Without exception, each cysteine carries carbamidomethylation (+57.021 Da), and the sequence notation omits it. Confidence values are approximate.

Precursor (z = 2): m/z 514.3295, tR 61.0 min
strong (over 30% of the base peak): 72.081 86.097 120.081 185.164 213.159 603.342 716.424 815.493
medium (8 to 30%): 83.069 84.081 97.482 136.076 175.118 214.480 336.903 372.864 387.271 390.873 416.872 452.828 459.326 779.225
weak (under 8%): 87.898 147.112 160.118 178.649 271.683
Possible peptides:
- VLVISEIVR [0.98]
Monoisotopic mass: 1026.6437 Da; Explained intensity: 70%; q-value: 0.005; Measured neutral mass: 1026.644 Da; Residues whose order the peaks leave open: V1-L2, S5-E6, I7-V8
Fragment matches:
mz,ion
175.118,y(1)
387.271,y(3)
603.342,y(5)
716.424,y(6)
815.493,y(7)
213.159,b(2)
185.164,a(2)
72.081,immonium V
86.097,immonium L/I

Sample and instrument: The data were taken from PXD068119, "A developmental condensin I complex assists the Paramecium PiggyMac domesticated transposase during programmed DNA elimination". Source species: Paramecium tetraurelia. Protease: trypsin. Instrument used: timsTOF Pro 2.